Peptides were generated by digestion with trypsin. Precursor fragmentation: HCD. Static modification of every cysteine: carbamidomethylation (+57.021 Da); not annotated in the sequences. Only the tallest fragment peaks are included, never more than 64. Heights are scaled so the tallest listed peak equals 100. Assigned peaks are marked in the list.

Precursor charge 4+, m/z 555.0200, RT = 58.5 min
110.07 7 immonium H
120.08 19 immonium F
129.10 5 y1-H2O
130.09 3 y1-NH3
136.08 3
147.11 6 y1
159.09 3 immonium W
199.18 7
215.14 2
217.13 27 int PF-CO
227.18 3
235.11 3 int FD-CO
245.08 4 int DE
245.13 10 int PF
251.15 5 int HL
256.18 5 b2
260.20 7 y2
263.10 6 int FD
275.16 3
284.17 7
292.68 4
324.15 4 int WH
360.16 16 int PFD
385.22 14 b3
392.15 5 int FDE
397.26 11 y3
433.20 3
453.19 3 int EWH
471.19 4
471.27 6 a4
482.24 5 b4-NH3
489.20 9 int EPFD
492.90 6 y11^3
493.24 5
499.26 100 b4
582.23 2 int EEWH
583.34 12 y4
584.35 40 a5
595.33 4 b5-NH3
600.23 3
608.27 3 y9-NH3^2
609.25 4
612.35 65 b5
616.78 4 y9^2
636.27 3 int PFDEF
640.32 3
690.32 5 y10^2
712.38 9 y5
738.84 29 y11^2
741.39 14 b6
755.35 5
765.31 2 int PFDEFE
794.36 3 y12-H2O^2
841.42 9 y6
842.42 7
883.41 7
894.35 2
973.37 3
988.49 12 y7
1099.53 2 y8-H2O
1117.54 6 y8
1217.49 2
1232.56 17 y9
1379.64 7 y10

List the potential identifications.
  RVENIEPFDEFEEWHLK, 0.99